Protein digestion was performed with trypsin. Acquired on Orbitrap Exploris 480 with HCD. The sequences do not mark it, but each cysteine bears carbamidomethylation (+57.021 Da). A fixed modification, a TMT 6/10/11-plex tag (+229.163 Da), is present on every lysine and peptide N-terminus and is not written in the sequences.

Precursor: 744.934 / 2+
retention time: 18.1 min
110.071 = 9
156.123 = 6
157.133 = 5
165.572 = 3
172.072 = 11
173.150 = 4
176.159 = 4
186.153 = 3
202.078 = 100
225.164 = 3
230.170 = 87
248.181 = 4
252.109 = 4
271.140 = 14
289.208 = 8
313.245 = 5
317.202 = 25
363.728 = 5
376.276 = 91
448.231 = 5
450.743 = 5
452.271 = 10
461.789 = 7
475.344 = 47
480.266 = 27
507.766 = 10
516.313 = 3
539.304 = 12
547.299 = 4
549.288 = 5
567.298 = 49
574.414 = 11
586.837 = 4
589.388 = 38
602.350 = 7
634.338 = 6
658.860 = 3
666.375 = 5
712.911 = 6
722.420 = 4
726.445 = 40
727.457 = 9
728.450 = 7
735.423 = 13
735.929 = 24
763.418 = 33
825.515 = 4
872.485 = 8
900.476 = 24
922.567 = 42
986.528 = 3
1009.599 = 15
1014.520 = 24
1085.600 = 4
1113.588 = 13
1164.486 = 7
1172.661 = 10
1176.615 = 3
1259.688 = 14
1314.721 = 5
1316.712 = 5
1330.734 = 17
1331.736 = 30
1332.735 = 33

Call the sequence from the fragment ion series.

Taking the precursor at m/z 744.934 with its charge of 2+, we get a neutral mass of 1487.853 Da.

y series from the C-terminal end, starting value H2O + H+ (19.018):
y1 376.276: +357.258 = K(+229.16)
y2 475.344: +99.068 = V
y3 589.388: +114.044 = N
y4 726.445: +137.057 = H
y5 825.515: +99.070 = V
y6 922.567: +97.052 = P
y7 1009.599: +87.032 = S
y8 1172.661: +163.062 = Y
Delta mass, final y ion to intact peptide (MH+): 316.20 = S with the terminal +229.16

Series: b; read from: N-terminus; start: a proton (1.007):
b1 317.202: +316.195 = S with the terminal +229.16
b2 480.266: +163.064 = Y
b3 567.298: +87.032 = S
b5 763.418: +196.120 = a gap that may be P + V (this step gives no order)
b6 900.476: +137.058 = H
b7 1014.520: +114.044 = N
b8 1113.588: +99.068 = V
MH+ minus water minus the last b ion: 357.26 = K(+229.16)

It matches SYSPVHNVK, which is 1487.850 Da by calculation.

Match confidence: very high
Assignments: {"110.071": "imm(H)", "230.170": "tag ion", "252.109": "int(HN)", "289.208": "a1", "317.202": "b1", "363.728": "y4²⁺", "376.276": "y1", "448.231": "int(PVHN)", "450.743": "b6²⁺", "452.271": "a2", "461.789": "y6²⁺", "475.344": "y2", "480.266": "b2", "507.766": "b7²⁺", "539.304": "a3", "547.299": "int(PVHNV)", "549.288": "b3-H2O", "567.298": "b3", "586.837": "y8²⁺", "589.388": "y3", "726.445": "y4", "735.423": "a5", "735.929": "precursor-H2O²⁺", "763.418": "b5", "825.515": "y5", "872.485": "a6", "900.476": "b6", "922.567": "y6", "986.528": "a7", "1009.599": "y7", "1014.520": "b7", "1085.600": "a8", "1113.588": "b8", "1172.661": "y8"}